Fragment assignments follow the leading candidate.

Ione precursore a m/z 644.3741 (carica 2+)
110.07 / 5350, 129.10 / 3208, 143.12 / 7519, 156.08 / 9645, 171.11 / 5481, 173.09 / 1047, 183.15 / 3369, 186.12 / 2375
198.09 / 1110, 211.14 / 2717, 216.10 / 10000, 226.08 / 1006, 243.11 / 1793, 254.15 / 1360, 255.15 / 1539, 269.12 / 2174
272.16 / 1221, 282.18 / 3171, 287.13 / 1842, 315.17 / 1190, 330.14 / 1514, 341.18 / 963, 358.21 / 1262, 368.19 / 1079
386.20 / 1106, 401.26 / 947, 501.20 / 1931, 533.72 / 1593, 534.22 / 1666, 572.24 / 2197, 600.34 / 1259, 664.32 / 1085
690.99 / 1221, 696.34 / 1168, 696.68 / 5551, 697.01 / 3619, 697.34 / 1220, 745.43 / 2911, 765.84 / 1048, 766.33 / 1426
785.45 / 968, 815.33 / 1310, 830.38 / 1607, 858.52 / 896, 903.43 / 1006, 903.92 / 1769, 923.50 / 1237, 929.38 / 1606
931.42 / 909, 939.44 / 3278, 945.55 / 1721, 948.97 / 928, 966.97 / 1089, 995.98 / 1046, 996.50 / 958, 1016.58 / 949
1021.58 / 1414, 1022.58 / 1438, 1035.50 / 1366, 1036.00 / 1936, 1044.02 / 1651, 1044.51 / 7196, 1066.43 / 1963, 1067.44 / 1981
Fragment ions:
- 745.43: y7
- 858.52: y8 +I
- 945.55: y9 +S
- 1016.58: y10 +A
- 272.16: b3 +ASL
- 600.34: b7
- 254.15: b3-H2O
Rank 1: ASLASIGSQIGKR, very likely, 90%
Mods: none
Calculated mass: 1286.7306 Da
Explained intensity: 7%
Cleavages seen: 5 of 12
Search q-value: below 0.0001
Species: Cellulophaga lytica
Precursor neutral mass: 1286.734 Da
Residues the ladder does not order: A1-L3, S8-R13
Another precursor seems to contribute: VATNVPLAFKIDHVHNNEAGNSSH, charge 4, m/z 643.58; its peaks: y1 156.08, b2 171.11, y2 243.11, y3 330.14, b4 386.20, y5 501.20, y6 572.24, y8 815.33, y9 929.38, y10 1066.43

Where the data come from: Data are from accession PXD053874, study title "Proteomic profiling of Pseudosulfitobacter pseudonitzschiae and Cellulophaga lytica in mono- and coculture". The study covers Cellulophaga lytica and Pseudosulfitobacter pseudonitzschiae. Sample conditions: material: cells from agar colonies; medium: RMAR agar (1.2% agar). Digestion was done with trypsin. MS2 spectra: HCD, acquired on Orbitrap Exploris 480.